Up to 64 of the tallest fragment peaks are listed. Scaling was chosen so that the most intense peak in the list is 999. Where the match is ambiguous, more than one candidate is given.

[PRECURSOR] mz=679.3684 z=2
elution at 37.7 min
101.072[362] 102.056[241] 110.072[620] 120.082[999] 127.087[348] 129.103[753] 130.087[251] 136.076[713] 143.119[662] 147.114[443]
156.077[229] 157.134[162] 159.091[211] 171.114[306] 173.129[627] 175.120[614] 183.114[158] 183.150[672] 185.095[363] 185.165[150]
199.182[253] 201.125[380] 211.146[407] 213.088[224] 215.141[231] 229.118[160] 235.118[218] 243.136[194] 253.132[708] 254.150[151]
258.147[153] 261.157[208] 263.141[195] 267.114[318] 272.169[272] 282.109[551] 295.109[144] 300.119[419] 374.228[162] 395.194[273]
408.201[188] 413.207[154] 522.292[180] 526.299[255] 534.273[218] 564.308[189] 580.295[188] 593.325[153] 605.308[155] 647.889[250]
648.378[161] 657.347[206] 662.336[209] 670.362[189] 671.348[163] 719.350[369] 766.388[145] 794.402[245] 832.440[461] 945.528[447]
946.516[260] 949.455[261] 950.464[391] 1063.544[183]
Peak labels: y1-H2O = 129.103; b3-H2O = 282.109; y7 = 832.440; y8 = 945.528; y1 = 147.114; b3 = 300.119; y6 = 719.350; a2 = 185.095; b4-H2O = 395.194; y1-NH3 = 130.087; b2 = 213.088; y4 = 534.273; y2 = 261.157; parent-H2O(2+) = 670.362; y5 = 605.308; b4 = 413.207
Sequence: DPSLLINAC[Carbamidomethyl]LNK - high
PTMs: carbamidomethylation on C9; Matched intensity: 27%; Source protein: WD repeat-containing protein 13 (WDR13, Q9H1Z4); Protein positions: 369-380; Observed mass: 1356.722 Da; Order taken from the database: D1-P2, C9-L10

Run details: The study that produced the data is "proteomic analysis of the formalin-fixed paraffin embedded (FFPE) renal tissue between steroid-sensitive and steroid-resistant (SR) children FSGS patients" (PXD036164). Species sampled: Homo sapiens. Conditions of this sample: material: kidney biopsy, formalin-fixed paraffin-embedded; clinical group: focal segmental glomerulosclerosis (children). enzyme=trypsin. Instrument: Q Exactive HF (fragmentation by HCD).